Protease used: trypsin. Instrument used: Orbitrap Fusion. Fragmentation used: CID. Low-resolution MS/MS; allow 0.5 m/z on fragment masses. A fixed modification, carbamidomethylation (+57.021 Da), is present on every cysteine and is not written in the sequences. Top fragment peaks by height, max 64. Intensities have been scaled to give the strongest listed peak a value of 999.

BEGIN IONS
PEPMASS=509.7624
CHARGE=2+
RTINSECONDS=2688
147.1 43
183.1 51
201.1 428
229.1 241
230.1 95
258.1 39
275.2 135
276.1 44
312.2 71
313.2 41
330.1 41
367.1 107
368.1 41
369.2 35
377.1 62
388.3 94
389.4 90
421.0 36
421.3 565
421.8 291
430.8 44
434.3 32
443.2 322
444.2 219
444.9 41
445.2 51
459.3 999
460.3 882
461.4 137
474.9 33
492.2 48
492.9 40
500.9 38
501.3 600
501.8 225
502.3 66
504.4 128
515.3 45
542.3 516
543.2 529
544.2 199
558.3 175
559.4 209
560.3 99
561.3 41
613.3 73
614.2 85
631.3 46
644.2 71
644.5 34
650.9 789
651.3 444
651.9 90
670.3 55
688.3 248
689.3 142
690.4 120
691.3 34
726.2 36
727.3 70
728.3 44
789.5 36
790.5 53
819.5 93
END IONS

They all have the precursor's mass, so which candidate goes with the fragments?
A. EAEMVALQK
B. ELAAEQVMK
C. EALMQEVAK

A, i.e. EAEMVALQK.

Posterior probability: 99%
Peak labels: [(147.1, "y(1)"), (183.1, "b(2)-H2O"), (201.1, "b(2)"), (258.1, "y(2)-NH3"), (275.2, "y(2)"), (312.2, "b(3)-H2O"), (330.1, "b(3)"), (388.3, "y(3)"), (443.2, "b(4)-H2O"), (459.3, "y(4)"), (542.3, "b(5)-H2O"), (558.3, "y(5)"), (613.3, "b(6)-H2O"), (631.3, "b(6)")]